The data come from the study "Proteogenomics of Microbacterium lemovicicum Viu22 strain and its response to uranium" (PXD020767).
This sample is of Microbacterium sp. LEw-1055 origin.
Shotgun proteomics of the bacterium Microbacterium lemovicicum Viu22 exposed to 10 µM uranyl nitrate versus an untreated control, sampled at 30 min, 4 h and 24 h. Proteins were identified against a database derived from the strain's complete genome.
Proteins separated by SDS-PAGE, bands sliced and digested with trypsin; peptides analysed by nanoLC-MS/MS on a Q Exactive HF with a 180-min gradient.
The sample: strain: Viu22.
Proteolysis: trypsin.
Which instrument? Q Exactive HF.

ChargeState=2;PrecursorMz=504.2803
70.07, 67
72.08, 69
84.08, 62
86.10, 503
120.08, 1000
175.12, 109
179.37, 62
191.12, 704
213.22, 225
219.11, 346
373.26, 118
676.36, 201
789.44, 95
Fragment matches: 175.12 -> y1, 373.26 -> y3, 676.36 -> y6, 789.44 -> y7, 219.11 -> b2, 191.12 -> a2, 72.08 -> V immonium, 86.10 -> L/I immonium, 120.08 -> F immonium
Best candidate: AFLSTDVVR 99%
Mods: none
Calculated monoisotopic mass: 1006.5447 Da
Bond coverage: 4 of 8
Neutral mass: 1006.546 Da
Order not shown by the fragments: A1-F2, S4-D6